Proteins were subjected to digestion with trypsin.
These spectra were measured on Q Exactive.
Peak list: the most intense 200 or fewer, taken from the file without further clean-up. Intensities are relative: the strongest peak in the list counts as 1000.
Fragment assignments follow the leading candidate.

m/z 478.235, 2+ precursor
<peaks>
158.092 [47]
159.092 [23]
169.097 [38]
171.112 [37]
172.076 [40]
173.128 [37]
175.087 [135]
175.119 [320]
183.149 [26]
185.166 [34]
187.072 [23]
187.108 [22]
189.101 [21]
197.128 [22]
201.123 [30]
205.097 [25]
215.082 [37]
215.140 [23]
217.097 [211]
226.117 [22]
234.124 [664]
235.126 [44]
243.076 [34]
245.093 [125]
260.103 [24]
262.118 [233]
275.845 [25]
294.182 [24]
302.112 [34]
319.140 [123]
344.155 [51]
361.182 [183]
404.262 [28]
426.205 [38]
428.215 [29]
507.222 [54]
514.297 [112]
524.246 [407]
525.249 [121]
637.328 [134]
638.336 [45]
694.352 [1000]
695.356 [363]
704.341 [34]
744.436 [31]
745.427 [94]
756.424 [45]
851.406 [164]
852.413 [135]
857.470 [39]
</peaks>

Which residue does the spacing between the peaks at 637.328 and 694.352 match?
A difference of 57.024 is observed; it matches glycine (G), residue mass 57.021.

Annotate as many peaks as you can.
175.119 y1 +R; 361.182 y3 +GE; 524.246 y4 +Y; 637.328 y5 +L; 694.352 y6 +G; 262.118 b2 +NF; 319.140 b3 +G; 158.092 y1-NH3; 344.155 y3-NH3; 507.222 y4-NH3; 245.093 b2-NH3; 302.112 b3-NH3; 234.124 a2; 171.112 int(GL); 187.072 int(GE); 205.097 int(FG); 235.126 a2 iso1; 525.249 y4 iso1; 638.336 y5 iso1; 695.356 y6 iso1

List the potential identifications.
NFGLYGER [0.99]

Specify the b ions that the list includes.
b2 and b3.

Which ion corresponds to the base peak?
m/z 694.352 is assigned as y6, that is, the last 6 residues (GLYGER), charge 1+.

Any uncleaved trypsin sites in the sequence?
No missed sites.

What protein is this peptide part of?
aspartate transaminase (AAT_1, B7G9Y7, Phaeodactylum tricornutum), residues 278 to 285; it is shared, with other genes numbering 4.